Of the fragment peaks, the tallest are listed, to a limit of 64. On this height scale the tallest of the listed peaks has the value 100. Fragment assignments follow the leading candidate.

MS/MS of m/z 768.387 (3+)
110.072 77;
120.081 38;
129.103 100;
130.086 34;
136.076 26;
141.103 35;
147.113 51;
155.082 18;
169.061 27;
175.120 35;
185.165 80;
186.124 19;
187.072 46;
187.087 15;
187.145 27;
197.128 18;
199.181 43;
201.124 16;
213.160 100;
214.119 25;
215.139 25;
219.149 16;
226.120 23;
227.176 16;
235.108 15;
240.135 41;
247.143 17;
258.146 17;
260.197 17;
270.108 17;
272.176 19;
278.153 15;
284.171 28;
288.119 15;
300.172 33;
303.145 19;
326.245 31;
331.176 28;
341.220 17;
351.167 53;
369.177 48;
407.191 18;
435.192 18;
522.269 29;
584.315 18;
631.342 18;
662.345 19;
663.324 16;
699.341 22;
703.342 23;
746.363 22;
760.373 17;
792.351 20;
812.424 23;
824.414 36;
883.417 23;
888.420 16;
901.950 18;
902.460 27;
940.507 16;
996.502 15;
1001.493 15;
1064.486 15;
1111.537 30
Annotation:
110.072: immonium H
120.081: immonium F
129.103: y1-H2O+
130.086: y1-NH3+
147.113: y1+
169.061: b2-H2O+
187.072: b2+
214.119: int GVG
258.146: a3+
284.171: y2+
369.177: b4-H2O+
584.315: y5+
699.341: y6+
746.363: b15++
760.373: y13++
812.424: y7+
824.414: y15++
902.460: y17++
940.507: y8+
1001.493: b20-H2O++
ID: EGVTLGVGASFDTQ(+0.98)KLDQATHK
Confidence in the match: medium
Competing matches: none close
Neutral mass: 2302.139 Da

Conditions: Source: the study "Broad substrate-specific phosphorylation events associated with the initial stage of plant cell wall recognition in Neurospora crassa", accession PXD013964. The sample analysed here came from Neurospora crassa. Sample details: strain: FGSC 2489; genotype: wild type; medium: Vogel's salts, pre-grown on 2% sucrose; treatment: D-galacturonic acid + L-rhamnose; dose: 1 mM each; time: 2 minute. Proteins were digested with trypsin. The mass spectrometer was Q Exactive.